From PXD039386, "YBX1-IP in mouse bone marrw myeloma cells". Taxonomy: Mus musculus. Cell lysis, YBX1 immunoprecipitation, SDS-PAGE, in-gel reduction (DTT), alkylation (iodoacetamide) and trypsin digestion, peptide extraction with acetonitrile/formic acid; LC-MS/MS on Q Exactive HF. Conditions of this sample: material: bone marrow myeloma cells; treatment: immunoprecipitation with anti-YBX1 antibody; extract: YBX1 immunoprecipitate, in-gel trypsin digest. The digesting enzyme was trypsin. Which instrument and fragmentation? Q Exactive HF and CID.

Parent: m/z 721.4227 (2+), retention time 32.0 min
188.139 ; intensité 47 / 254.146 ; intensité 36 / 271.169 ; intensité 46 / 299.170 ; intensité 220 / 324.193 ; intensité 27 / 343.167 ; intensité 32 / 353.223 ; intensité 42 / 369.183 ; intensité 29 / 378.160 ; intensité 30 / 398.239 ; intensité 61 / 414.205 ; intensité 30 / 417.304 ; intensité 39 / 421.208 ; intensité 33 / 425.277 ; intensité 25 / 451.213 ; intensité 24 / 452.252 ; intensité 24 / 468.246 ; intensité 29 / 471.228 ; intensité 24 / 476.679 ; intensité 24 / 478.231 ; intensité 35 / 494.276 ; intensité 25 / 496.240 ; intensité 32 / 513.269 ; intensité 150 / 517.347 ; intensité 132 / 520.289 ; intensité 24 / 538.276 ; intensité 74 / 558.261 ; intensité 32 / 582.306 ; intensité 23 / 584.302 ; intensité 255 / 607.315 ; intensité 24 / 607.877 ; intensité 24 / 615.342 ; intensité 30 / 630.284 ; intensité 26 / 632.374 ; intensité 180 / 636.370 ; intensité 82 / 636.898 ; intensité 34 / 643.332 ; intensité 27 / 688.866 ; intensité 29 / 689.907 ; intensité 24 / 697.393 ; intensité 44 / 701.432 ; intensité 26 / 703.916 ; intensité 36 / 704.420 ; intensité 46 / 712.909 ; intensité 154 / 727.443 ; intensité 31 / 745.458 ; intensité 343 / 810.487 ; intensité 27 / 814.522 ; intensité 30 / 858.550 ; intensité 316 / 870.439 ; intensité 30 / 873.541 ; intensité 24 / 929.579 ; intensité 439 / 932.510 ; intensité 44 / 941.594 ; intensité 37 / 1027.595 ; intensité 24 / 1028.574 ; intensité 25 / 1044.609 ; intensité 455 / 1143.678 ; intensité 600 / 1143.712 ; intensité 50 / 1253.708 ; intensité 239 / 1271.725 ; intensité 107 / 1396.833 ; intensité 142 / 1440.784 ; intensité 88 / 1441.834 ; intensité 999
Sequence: [Carbamidomethyl]-LQVDALIDTIKR - 0.90
Mods: carbamidomethylation on the N-terminus
Theoretical neutral mass: 1440.8300 Da
Explained intensity: 76%
Backbone bonds with an ion: 8 of 11
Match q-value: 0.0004
Protein's organism: Mus musculus
Neutral mass: 1440.831 Da
Annotation:
188.139 ; intensité 47 n/a / 254.146 ; intensité 36 n/a / 271.169 ; intensité 46 n/a / 299.170 ; intensité 220 b2 / 324.193 ; intensité 27 n/a / 343.167 ; intensité 32 n/a / 353.223 ; intensité 42 n/a / 369.183 ; intensité 29 n/a / 378.160 ; intensité 30 n/a / 398.239 ; intensité 61 b3 / 414.205 ; intensité 30 n/a / 417.304 ; intensité 39 n/a / 421.208 ; intensité 33 n/a / 425.277 ; intensité 25 n/a / 451.213 ; intensité 24 n/a / 452.252 ; intensité 24 n/a / 468.246 ; intensité 29 n/a / 471.228 ; intensité 24 n/a / 476.679 ; intensité 24 n/a / 478.231 ; intensité 35 n/a / 494.276 ; intensité 25 n/a / 496.240 ; intensité 32 b4-NH3 / 513.269 ; intensité 150 b4 / 517.347 ; intensité 132 y4 / 520.289 ; intensité 24 n/a / 538.276 ; intensité 74 n/a / 558.261 ; intensité 32 n/a / 582.306 ; intensité 23 n/a / 584.302 ; intensité 255 b5 / 607.315 ; intensité 24 n/a / 607.877 ; intensité 24 n/a / 615.342 ; intensité 30 y5-NH3 / 630.284 ; intensité 26 n/a / 632.374 ; intensité 180 y5 / 636.370 ; intensité 82 y11++ / 636.898 ; intensité 34 n/a / 643.332 ; intensité 27 n/a / 688.866 ; intensité 29 n/a / 689.907 ; intensité 24 n/a / 697.393 ; intensité 44 b6 / 701.432 ; intensité 26 n/a / 703.916 ; intensité 36 n/a / 704.420 ; intensité 46 n/a / 712.909 ; intensité 154 precursor-NH3++ / 727.443 ; intensité 31 y6-H2O / 745.458 ; intensité 343 y6 / 810.487 ; intensité 27 b7 / 814.522 ; intensité 30 n/a / 858.550 ; intensité 316 y7 / 870.439 ; intensité 30 n/a / 873.541 ; intensité 24 n/a / 929.579 ; intensité 439 y8 / 932.510 ; intensité 44 n/a / 941.594 ; intensité 37 n/a / 1027.595 ; intensité 24 y9-NH3 / 1028.574 ; intensité 25 n/a / 1044.609 ; intensité 455 y9 / 1143.678 ; intensité 600 y10 / 1143.712 ; intensité 50 n/a / 1253.708 ; intensité 239 y11-H2O / 1271.725 ; intensité 107 y11 / 1396.833 ; intensité 142 n/a / 1440.784 ; intensité 88 n/a / 1441.834 ; intensité 999 precursor